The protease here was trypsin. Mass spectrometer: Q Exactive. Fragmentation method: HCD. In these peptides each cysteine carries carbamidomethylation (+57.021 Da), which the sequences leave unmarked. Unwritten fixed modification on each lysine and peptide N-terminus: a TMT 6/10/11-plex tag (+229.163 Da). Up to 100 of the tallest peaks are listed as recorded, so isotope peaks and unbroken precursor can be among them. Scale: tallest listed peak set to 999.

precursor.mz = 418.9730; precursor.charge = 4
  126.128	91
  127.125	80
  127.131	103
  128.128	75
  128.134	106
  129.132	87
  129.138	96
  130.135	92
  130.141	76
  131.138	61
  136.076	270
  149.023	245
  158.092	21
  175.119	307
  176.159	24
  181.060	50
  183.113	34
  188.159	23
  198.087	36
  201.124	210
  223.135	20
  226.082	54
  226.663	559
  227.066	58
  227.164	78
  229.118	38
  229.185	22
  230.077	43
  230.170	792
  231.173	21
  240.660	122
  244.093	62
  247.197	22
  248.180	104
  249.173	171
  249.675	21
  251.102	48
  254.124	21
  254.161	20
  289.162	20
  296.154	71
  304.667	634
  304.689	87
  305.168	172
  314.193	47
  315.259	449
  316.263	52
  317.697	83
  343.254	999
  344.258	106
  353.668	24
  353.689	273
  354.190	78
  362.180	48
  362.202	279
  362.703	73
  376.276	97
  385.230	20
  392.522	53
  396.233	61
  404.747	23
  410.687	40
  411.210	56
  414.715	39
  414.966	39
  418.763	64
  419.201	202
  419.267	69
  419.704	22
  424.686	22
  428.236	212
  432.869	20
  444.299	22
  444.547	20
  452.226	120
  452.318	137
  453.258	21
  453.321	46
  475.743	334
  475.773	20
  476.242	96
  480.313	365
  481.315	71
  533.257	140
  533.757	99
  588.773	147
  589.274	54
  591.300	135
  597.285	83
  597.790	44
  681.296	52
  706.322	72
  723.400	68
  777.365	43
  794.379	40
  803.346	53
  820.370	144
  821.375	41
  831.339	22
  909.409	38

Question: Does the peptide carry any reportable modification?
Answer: Modifications to report: none.

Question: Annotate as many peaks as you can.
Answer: [(126.128, "reporter"), (127.125, "reporter"), (127.131, "reporter"), (128.128, "reporter"), (128.134, "reporter"), (129.132, "reporter"), (129.138, "reporter"), (130.135, "reporter"), (130.141, "reporter"), (131.138, "reporter"), (136.076, "imm Y"), (158.092, "y1-17"), (175.119, "y1"), (201.124, "internal DI-28"), (223.135, "y3^2"), (229.118, "internal DI"), (230.077, "internal ND"), (230.170, "cleaved tag"), (231.173, "cleaved tag+i"), (240.660, "b2^2"), (244.093, "internal QD"), (296.154, "y4-17^2"), (304.667, "y4^2"), (304.689, "b3^2"), (305.168, "y4^2+i"), (314.193, "y2-17"), (315.259, "a1"), (316.263, "a1+i"), (343.254, "b1"), (344.258, "b1+i"), (353.668, "y5-17^2"), (353.689, "b4-17^2"), (354.190, "b4-17^2+i"), (362.180, "y5^2"), (362.202, "b4^2"), (362.703, "b4^2+i"), (410.687, "y6-17^2"), (414.715, "p-17^4"), (414.966, "p-17^4+i"), (428.236, "y3-17"), (452.318, "a2"), (453.321, "a2+i"), (475.743, "y7^2"), (476.242, "y7^2+i"), (480.313, "b2"), (481.315, "b2+i"), (533.257, "y8^2"), (533.757, "y8^2+i"), (588.773, "y9-17^2"), (589.274, "y9-17^2+i"), (591.300, "y4-17"), (597.285, "y9^2"), (597.790, "y9^2+i"), (706.322, "y5-17"), (723.400, "b4"), (820.370, "y6-17"), (821.375, "y6-17+i")]

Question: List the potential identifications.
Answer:
1. LHQDINDYNRR (confidence 0.99)

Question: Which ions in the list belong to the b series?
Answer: b1, b2, b3 and b4.

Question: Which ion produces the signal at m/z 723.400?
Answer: That's b4 at m/z 723.400, in other words the first 4 residues (LHQD), charge 1+.

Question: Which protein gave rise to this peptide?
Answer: E3 ubiquitin-protein ligase RNF170 (RNF170, Q96K19), residues 152 to 162.

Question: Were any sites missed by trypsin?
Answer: 1 left uncut: after R10.